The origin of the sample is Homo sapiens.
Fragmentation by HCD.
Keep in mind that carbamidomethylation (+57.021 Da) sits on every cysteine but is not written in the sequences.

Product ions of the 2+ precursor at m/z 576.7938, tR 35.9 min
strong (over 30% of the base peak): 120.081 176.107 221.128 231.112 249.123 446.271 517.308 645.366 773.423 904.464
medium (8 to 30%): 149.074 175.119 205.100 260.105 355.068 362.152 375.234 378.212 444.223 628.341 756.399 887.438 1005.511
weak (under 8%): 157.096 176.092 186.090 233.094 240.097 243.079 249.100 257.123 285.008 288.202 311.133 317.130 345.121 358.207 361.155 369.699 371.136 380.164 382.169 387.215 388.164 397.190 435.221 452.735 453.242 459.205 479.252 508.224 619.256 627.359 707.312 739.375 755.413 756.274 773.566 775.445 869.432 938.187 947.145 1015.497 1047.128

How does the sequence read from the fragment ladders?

With a charge of 2+, the precursor at m/z 576.7938 amounts to 1151.573 Da as a neutral molecule.

y ions in order from the C-terminus, measured from water plus a proton (19.018):
y1 175.119: +156.101 = R
y2 288.202: +113.083 = L/I
y3 375.234: +87.032 = S
y4 446.271: +71.037 = A
y5 517.308: +71.037 = A
y6 645.366: +128.058 = Q
y7 773.423: +128.057 = Q
y8 904.464: +131.041 = M
y9 1005.511: +101.047 = T
Step from the last y ion to MH+: 147.07 = F

Reading from the N-terminal end, the b series starts at a proton (1.007):
b2 249.123: +248.116 = a gap that may be F + T (this step gives no order)
b3 380.164: +131.041 = M
b4 508.224: +128.060 = Q
b6 707.312: +199.088 = a gap that may be A + Q (this step gives no order)

Match: FTMQQAASLR, calculated mass 1151.576 Da. The mass differences alone cannot distinguish L from I.

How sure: 0.99
Fragment matches: immonium F (120.081), y1+ (175.119), internal-TM-CO (205.100), a2+ (221.128), b2-H2O+ (231.112), internal-TM (233.094), b2+ (249.123), internal-QQ (257.123), internal-MQ (260.105), y2+ (288.202), y3-NH3+ (358.207), internal-TMQ (361.155), b3-H2O+ (362.152), y3+ (375.234), y7-H2O++ (378.212), b3+ (380.164), y7++ (387.215), internal-MQQ (388.164), y8-NH3++ (444.223), y4+ (446.271), y8++ (452.735), b4+ (508.224), y5+ (517.308), b5-NH3+ (619.256), y6-H2O+ (627.359), y6-NH3+ (628.341), y6+ (645.366), b6+ (707.312), y7-H2O+ (755.413), y7-NH3+ (756.399), y7+ (773.423), y8-NH3+ (887.438), y8+ (904.464), y9+ (1005.511)